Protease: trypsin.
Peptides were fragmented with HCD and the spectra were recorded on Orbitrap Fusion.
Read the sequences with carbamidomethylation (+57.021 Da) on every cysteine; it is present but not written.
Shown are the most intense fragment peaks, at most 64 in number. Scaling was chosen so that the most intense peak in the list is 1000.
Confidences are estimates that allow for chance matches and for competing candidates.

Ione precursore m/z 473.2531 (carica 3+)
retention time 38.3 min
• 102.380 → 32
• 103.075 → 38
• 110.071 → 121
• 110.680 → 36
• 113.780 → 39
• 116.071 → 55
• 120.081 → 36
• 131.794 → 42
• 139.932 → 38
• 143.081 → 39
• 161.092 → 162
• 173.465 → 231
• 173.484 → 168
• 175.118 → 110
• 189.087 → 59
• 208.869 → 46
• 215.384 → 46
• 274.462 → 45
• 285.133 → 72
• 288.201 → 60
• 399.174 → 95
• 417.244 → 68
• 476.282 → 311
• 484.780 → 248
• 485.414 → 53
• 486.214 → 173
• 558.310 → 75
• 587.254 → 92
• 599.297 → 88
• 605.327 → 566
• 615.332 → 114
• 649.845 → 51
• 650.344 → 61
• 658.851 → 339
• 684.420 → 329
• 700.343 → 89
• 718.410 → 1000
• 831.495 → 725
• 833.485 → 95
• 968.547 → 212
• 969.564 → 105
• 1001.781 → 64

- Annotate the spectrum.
  y1 +R: 175.118
y2 +L: 288.201
y4 +ST: 476.282
y5 +E: 605.327
y6 +I: 718.410
y7 +I: 831.495
y8 +H: 968.547
y8(2+): 484.780
y9(2+) +F: 558.310
y10(2+) +N: 615.332
y11(2+) +S: 658.851
b2 +TS: 189.087
b5 +NFH: 587.254
b6 +I: 700.343
y11-18(2+): 649.845
y11-17(2+): 650.344
a2: 161.092
internal-FH: 285.133
internal-NFH: 399.174
H immonium: 110.071
F immonium: 120.081

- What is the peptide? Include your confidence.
  - TSNFHIIESTLR (confidence 0.99)

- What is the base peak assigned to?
  The peak at m/z 718.410 is assigned to y6, which represents the last 6 residues (IESTLR), charge 1+.